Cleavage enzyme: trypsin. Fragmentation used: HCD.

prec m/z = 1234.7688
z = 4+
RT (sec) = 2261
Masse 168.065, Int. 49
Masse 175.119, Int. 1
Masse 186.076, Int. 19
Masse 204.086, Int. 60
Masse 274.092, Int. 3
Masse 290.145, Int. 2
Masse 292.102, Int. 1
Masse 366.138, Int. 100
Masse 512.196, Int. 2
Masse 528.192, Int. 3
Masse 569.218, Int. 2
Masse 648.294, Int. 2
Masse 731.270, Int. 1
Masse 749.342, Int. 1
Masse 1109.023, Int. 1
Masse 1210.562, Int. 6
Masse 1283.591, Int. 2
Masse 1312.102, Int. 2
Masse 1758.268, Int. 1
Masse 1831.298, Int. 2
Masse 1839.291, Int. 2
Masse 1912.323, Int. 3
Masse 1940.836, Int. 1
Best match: unknown